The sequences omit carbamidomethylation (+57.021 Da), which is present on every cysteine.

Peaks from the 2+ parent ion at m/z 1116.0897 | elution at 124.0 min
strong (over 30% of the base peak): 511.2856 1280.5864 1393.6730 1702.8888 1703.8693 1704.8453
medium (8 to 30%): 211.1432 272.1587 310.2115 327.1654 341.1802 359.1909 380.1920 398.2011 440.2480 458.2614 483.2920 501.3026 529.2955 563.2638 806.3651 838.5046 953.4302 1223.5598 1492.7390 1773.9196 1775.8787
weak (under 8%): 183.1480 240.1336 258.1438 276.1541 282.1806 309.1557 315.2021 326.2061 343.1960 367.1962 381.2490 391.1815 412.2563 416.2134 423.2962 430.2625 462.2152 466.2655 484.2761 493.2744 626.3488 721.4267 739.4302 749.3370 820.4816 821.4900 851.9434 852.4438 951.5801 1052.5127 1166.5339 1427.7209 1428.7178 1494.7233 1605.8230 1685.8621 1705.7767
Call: TGLSVAPIVIGGNVFGWTADEK (prob. 99%)
Mods: none; Chemical formula: C102H159N25O31; Backbone bonds with an ion: 18 of 21; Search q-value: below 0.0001
Annotation: 1702.8888 -> y16, 1280.5864 -> y12, 1393.6730 -> y13, 511.2856 -> b6-H2O, 1773.9196 -> y17, 1492.7390 -> y14, 440.2480 -> b5-H2O, 341.1802 -> b4-H2O, 806.3651 -> y7, 529.2955 -> b6, 563.2638 -> y5, 953.4302 -> y8, 310.2115 -> internal PIV, 1223.5598 -> y11, 501.3026 -> a6, 359.1909 -> b4, 272.1587 -> b3, 458.2614 -> b5, 211.1432 -> internal PI, 838.5046 -> b9, 381.2490 -> internal VAPI, 276.1541 -> y2, 739.4302 -> b8, 258.1438 -> y2-H2O, 852.4438 -> y16²⁺ M+1, 183.1480 -> internal PI-CO, 430.2625 -> a5, 423.2962 -> internal PIVI, 462.2152 -> y4, 1166.5339 -> y10, 282.1806 -> internal API, 749.3370 -> y6, 1605.8230 -> y15, 1052.5127 -> y9, 851.9434 -> y16²⁺, 821.4900 -> b9-H2O M+1, 391.1815 -> y3, 820.4816 -> b9-H2O, 626.3488 -> b7, 951.5801 -> b10, 721.4267 -> b8-H2O, 1685.8621 -> y16-NH3

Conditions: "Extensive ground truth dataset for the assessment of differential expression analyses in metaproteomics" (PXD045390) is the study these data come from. Proteins were subjected to digestion with trypsin. Acquisition details: instrument Orbitrap Exploris 480, fragmentation HCD.